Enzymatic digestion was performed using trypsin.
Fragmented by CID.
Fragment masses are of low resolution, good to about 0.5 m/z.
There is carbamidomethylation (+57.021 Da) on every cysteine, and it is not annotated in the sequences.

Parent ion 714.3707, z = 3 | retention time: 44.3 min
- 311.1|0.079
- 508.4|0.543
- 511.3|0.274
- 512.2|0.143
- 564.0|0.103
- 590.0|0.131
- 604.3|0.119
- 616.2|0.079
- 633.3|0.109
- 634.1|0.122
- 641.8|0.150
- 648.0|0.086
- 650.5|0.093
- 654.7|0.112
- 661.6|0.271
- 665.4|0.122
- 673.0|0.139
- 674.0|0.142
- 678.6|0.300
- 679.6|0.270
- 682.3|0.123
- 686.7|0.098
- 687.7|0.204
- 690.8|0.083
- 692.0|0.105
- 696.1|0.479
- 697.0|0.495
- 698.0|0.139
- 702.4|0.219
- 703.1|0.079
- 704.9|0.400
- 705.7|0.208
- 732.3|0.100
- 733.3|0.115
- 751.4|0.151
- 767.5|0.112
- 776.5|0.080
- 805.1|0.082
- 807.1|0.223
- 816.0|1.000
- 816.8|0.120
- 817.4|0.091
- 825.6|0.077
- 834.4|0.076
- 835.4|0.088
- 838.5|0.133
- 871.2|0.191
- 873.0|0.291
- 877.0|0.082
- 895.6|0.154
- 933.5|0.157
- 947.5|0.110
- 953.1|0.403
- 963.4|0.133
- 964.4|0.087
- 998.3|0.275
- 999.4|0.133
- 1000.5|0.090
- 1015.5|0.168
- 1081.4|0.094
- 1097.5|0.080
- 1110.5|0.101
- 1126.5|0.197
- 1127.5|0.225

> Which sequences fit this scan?
HVDPANVTLLDQSPHQLEK 0.99

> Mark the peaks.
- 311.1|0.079 ?
- 508.4|0.543 ?
- 511.3|0.274 ?
- 512.2|0.143 ?
- 564.0|0.103 ?
- 590.0|0.131 ?
- 604.3|0.119 ?
- 616.2|0.079 b6-H2O
- 633.3|0.109 ?
- 634.1|0.122 ?
- 641.8|0.150 ?
- 648.0|0.086 ?
- 650.5|0.093 ?
- 654.7|0.112 y11++ or y5
- 661.6|0.271 ?
- 665.4|0.122 ?
- 673.0|0.139 ?
- 674.0|0.142 ?
- 678.6|0.300 ?
- 679.6|0.270 ?
- 682.3|0.123 ?
- 686.7|0.098 ?
- 687.7|0.204 ?
- 690.8|0.083 ?
- 692.0|0.105 ?
- 696.1|0.479 b13++
- 697.0|0.495 ?
- 698.0|0.139 ?
- 702.4|0.219 ?
- 703.1|0.079 ?
- 704.9|0.400 y12++
- 705.7|0.208 ?
- 732.3|0.100 ?
- 733.3|0.115 b7
- 751.4|0.151 y6
- 767.5|0.112 ?
- 776.5|0.080 ?
- 805.1|0.082 ?
- 807.1|0.223 ?
- 816.0|1.000 ?
- 816.8|0.120 ?
- 817.4|0.091 b8-NH3
- 825.6|0.077 ?
- 834.4|0.076 b8
- 835.4|0.088 ?
- 838.5|0.133 y7
- 871.2|0.191 ?
- 873.0|0.291 ?
- 877.0|0.082 b16++
- 895.6|0.154 y16++
- 933.5|0.157 b17++
- 947.5|0.110 b9
- 953.1|0.403 y17++
- 963.4|0.133 ?
- 964.4|0.087 ?
- 998.3|0.275 b18++
- 999.4|0.133 ?
- 1000.5|0.090 ?
- 1015.5|0.168 ?
- 1081.4|0.094 y9
- 1097.5|0.080 ?
- 1110.5|0.101 ?
- 1126.5|0.197 ?
- 1127.5|0.225 ?

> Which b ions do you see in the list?
b7, b8, b9, b13, b16, b17 and b18.

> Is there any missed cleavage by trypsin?
The peptide contains none.